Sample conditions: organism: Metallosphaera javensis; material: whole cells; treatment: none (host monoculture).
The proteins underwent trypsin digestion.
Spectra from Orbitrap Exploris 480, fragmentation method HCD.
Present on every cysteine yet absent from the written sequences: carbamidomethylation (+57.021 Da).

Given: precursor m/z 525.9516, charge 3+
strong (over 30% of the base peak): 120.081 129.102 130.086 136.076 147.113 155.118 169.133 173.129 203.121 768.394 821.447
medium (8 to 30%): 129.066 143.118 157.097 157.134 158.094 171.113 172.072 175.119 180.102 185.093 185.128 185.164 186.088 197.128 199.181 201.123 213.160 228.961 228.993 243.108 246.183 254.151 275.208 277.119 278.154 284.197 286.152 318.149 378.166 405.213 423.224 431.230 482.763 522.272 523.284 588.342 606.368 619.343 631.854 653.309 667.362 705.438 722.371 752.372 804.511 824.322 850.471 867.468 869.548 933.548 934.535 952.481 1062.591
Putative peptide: AGNASLEEVVM(+15.99)ALKK
Confidence: confident, 99%
Also possible: nothing close
Modified residues: oxidation on M11 | Mass error: -0.5 ppm | Bonds covered: 11 of 14 | Residues whose order the peaks leave open: A1-G2, M11-L13
Annotation:
b2: 129.066
y1-H2O: 129.102
y1-NH3: 130.086
y1: 147.113
b3: 243.108
y2: 275.208
internal-VM(+15.99)A: 318.149
internal-VM(+15.99)AL: 431.230
y9-NH3^2: 523.284
y10^2: 588.342
y5: 606.368
y11^2: 631.854
y6: 705.438
y7: 804.511
y8-CH4SO: 869.548
y8: 933.548
b10-H2O: 952.481
y9: 1062.591